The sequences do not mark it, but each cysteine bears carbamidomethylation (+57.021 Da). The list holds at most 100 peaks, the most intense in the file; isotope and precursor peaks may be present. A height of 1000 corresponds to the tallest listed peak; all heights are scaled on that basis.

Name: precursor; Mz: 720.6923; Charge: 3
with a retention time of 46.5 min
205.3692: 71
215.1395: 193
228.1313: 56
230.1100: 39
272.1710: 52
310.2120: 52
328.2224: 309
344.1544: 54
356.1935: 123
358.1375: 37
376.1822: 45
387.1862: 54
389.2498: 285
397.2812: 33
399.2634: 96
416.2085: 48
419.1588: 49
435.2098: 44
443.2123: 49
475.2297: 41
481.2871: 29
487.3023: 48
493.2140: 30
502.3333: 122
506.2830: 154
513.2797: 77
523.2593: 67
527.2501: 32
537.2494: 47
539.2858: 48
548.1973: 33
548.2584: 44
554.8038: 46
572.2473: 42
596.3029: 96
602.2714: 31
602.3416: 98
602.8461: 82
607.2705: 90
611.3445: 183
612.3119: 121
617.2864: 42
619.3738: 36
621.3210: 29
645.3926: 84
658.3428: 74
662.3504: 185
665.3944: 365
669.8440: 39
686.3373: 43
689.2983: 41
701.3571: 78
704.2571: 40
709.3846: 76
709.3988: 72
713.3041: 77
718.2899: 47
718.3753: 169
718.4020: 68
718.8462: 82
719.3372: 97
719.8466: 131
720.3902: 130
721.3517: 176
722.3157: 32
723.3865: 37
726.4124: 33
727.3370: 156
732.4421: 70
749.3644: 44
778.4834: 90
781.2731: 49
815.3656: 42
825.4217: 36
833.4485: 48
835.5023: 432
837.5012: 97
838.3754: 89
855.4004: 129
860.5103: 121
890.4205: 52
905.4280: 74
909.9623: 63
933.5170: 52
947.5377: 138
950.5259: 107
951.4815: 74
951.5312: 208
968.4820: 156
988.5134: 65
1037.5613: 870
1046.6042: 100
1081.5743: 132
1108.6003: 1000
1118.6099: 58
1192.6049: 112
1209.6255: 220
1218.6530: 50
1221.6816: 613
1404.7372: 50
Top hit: TQNPEWWGDVSGALLPHPR [90%]
Elemental formula: C98H142N28O28
Theoretical neutral mass: 2159.0548 Da
Mass error: +0.1 ppm
Explained intensity: 9%
Stretches of unproven order: T1-Q2, P4-W6, G8-D9, G12-A13, P16-H17, P18-R19
Peak identities:
230.1100  b2+
272.1710  y2+
344.1544  b3+
506.2830  y4+
602.3416  y5-NH3+
619.3738  y5+
732.4421  y6+
860.5103  y8+
947.5377  y9+
1046.6042  y10+
1218.6530  y12+
1404.7372  y13+

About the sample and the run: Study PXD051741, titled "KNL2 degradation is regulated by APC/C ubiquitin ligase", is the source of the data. This sample is of Arabidopsis thaliana origin. Conditions of this sample: extract: IgG bead affinity purification, in-gel tryptic digest. Proteins were subjected to digestion with trypsin. Note that the instrument was maXis.